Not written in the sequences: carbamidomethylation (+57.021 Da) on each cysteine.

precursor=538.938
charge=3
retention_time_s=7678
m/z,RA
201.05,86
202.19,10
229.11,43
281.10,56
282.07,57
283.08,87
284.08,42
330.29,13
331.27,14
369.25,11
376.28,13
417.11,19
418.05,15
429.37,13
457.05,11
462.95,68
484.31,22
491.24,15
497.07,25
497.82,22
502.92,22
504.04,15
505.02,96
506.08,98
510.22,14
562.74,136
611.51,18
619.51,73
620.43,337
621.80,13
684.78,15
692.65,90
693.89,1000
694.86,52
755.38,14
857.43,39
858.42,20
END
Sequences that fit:
* DLFDMK[Label:13C(6)15N(2)]PFEDALR[Label:13C(6)15N(4)], 99%
Mods: a heavy SILAC label on K6 and a heavy SILAC label on R13
Elemental formula: C60[13C]12H109N11[15N]6O22S
Monoisotopic mass: 1613.7878 Da
Intensity explained: 65%
Cleavages seen: 5 of 12
Protein match: SHC-transforming protein 1 (SHC1, P29353)
Location: 457-469
Protein's organism: Homo sapiens
Neutral mass: 1613.792 Da
Annotation:
- 693.89: y11^2
- 620.43: y10^2
- 562.74: y9^2
- 201.05: a2
- 281.10: y2-NH3
- 229.11: b2
- 857.43: y7
- 484.31: y4
- 858.42: y7 M+1

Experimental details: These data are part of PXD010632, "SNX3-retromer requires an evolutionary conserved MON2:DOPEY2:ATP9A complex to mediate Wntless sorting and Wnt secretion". The sample material stems from Homo sapiens. The sample: strain: RPE-1; material: cell lysate; extract: GFP nanotrap immunoprecipitation; silac channels: GFP (light), GFP-SNX3 (medium), GFP-SNX12 (heavy). Digestion of the proteins employed trypsin. Which instrument and fragmentation? LTQ Orbitrap Velos and CID. Fragment masses are of low resolution, good to about 0.5 m/z.